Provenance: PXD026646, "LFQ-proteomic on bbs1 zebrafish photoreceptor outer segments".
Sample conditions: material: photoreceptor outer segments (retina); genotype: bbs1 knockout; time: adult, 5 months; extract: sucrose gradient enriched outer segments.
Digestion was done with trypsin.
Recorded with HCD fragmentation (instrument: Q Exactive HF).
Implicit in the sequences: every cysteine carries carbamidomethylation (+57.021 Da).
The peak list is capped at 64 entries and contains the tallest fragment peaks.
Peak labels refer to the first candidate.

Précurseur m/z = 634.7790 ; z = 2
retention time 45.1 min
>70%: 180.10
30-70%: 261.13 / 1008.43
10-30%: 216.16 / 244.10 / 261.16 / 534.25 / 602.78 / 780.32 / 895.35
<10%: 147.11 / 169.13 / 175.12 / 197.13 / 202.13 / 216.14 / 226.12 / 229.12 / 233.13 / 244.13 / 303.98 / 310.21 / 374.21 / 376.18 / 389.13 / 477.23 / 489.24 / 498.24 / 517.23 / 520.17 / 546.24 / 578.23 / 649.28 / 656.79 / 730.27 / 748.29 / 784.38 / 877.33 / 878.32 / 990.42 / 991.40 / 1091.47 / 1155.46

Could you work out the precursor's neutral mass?
Evaluating 2 × (m/z − 1.00728) gives 1267.543 Da.

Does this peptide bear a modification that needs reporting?
Yes (oxidation on M2).

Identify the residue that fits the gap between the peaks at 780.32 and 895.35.
The gap comes to 115.03. The residue that fits is aspartate (D), residue mass 115.03.

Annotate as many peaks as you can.
  147.11 y1
  261.16 y2
  376.18 y3
  477.23 y4
  534.25 y5
  649.28 y6
  780.32 y7
  895.35 y8
  1008.43 y9
  1155.46 y10
  578.23 y10^2
  261.13 b2
  374.21 b3
  489.24 b4
  244.13 y2-NH3
  517.23 y5-NH3
  877.33 y8-H2O
  878.32 y8-NH3
  990.42 y9-H2O
  991.40 y9-NH3
  1091.47 y10-CH4SO
  546.24 y10-CH4SO^2
  197.13 b2-CH4SO
  310.21 b3-CH4SO
  233.13 a2
  602.78 precursor-CH4SO^2
  229.12 internal LD
  389.13 internal DGTD

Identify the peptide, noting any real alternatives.
LM(ox)LDMDGTDNK [confident]

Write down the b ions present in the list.
b2, b3 and b4.

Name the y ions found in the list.
y1, y2, y3, y4, y5, y6, y7, y8, y9 and y10.